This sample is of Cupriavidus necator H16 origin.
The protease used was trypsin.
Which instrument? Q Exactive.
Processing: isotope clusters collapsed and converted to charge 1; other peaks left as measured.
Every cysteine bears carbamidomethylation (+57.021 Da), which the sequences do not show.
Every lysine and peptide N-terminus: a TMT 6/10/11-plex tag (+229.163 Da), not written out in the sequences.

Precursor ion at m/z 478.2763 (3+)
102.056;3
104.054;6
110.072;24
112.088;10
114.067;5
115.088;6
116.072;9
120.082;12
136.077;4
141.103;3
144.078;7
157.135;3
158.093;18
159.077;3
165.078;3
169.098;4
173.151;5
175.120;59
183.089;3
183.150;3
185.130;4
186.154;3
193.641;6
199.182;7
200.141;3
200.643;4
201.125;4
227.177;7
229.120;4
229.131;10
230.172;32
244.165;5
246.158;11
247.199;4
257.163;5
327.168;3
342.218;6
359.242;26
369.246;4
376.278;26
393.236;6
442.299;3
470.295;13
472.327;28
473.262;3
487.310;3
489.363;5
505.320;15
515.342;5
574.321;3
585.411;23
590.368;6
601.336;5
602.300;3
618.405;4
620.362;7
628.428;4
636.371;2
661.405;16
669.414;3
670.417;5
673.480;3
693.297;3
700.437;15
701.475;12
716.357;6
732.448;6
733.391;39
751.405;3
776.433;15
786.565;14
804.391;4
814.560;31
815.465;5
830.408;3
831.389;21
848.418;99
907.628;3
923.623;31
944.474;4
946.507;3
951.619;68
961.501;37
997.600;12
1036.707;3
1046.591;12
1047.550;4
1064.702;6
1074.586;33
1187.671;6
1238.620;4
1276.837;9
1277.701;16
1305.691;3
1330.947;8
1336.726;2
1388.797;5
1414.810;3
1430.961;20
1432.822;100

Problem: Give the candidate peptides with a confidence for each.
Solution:
  RTMDDLLLAR, probability 99%

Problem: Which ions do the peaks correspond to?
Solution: [(175.120, "y1"), (246.158, "y2"), (359.242, "y3"), (472.327, "y4"), (585.411, "y5"), (700.437, "y6"), (815.465, "y7"), (946.507, "y8"), (1047.550, "y9"), (193.641, "b1^2+"), (244.165, "b2^2+"), (733.391, "b4"), (848.418, "b5"), (961.501, "b6"), (1074.586, "b7"), (1187.671, "b8"), (158.093, "y1-NH3"), (229.131, "y2-NH3"), (342.218, "y3-NH3"), (470.295, "b2-NH3"), (601.336, "b3-NH3"), (716.357, "b4-NH3"), (830.408, "b5-H2O"), (831.389, "b5-NH3"), (944.474, "b6-NH3"), (590.368, "a3"), (1046.591, "a7"), (1432.822, "precursor"), (157.135, "internal LA-CO"), (185.130, "internal LA"), (199.182, "internal LL-CO"), (201.125, "internal DL-CO"), (227.177, "internal LL"), (229.120, "internal DL"), (104.054, "imm M"), (112.088, "imm R-NH3"), (230.172, "whole tag")]

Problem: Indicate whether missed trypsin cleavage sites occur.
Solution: 1 left uncut: after R1.

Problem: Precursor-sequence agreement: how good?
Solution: With a calculated m/z of 478.2763, the error comes to 0.0 ppm.

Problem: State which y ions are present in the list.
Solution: y1, y2, y3, y4, y5, y6, y7, y8 and y9.

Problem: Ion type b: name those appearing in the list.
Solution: b1, b2, b4, b5, b6, b7 and b8.